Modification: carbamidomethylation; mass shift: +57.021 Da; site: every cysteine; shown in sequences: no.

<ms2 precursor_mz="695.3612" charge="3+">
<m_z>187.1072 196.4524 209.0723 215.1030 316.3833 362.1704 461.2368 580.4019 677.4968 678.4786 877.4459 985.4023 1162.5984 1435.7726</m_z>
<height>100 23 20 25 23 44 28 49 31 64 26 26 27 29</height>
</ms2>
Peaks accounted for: a2 at 187.11, b2 at 215.10, b3 at 362.17, b4 at 461.24, y10 at 1162.60
Sequence: DVFVLAYNPLDQNVYVSK [0.60]
Observed mass: 2083.062 Da

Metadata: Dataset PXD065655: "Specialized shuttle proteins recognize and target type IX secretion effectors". The sample comes from Flavobacterium johnsoniae. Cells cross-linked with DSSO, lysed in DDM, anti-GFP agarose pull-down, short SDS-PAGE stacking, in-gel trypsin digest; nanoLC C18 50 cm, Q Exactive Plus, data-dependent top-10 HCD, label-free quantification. The sample: strain: CJ1827 (streptomycin-resistant derivative of ATCC 17061); material: cell lysate; medium: Casitone Yeast Extract (CYE); extract: anti-GFP co-immunoprecipitation after DSSO cross-linking. The sample was digested using trypsin. MS instrument: Q Exactive Plus. Charge deconvolution was applied to those fragments whose charge was readable.